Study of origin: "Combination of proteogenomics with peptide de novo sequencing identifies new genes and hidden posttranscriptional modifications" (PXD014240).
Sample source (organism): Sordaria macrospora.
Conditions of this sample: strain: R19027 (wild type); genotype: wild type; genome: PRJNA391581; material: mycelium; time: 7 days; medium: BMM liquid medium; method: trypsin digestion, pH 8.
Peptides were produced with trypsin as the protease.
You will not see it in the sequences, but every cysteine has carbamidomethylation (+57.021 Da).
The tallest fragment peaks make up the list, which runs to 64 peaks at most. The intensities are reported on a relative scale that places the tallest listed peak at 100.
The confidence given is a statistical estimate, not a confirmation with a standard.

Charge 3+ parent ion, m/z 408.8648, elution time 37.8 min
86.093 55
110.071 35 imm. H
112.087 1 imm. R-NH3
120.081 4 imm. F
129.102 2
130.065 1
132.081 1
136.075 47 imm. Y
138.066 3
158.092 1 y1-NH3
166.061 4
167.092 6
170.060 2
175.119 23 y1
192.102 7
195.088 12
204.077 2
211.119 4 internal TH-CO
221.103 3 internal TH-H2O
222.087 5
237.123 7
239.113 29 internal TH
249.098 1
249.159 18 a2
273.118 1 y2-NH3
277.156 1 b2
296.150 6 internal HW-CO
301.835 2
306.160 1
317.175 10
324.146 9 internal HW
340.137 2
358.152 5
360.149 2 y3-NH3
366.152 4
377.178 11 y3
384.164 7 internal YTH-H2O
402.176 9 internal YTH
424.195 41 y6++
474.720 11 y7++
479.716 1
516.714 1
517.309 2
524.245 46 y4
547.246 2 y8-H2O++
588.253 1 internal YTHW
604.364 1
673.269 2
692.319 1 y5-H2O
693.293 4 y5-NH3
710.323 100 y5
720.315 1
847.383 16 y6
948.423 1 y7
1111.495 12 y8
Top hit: LYTHWFSDR (confidence 0.99)
Elemental formula: C58H77N15O15; Monoisotopic mass: 1223.5724 Da; Taxon: Sordaria macrospora; Order taken from the database: S7-D8